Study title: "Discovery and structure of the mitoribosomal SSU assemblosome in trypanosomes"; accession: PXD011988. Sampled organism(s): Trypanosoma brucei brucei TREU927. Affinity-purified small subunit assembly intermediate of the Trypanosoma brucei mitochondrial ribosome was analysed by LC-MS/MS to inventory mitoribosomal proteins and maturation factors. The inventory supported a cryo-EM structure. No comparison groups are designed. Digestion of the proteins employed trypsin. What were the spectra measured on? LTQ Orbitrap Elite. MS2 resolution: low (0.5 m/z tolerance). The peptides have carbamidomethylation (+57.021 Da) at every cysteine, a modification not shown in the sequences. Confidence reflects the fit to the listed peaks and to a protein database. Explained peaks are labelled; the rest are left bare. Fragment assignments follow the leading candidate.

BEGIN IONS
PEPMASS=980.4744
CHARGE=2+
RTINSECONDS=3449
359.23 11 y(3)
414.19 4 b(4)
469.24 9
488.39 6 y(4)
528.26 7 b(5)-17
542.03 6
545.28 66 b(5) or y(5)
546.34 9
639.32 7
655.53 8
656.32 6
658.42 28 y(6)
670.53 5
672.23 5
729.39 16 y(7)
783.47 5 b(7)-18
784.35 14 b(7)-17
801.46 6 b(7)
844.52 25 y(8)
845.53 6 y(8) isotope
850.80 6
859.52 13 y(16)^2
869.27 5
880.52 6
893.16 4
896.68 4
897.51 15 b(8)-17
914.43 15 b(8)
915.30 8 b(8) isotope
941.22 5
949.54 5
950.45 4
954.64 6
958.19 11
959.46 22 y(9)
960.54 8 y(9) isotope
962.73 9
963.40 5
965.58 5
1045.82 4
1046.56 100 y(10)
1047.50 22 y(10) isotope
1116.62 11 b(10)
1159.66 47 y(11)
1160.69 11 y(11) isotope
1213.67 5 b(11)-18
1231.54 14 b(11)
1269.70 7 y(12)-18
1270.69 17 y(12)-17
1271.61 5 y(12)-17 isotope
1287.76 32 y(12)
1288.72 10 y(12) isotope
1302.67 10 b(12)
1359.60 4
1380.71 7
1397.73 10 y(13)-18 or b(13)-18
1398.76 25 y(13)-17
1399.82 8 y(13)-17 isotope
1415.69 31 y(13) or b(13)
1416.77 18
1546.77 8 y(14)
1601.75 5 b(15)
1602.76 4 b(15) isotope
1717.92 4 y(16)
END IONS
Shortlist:
1. LEGNMQQLSDDAIGELAR - 99%
Mods: none; Molecular formula: C80H134N24O31S; Theoretical neutral mass: 1958.9368 Da; Bonds covered: 11 of 17; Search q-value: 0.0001; Measured neutral mass: 1958.934 Da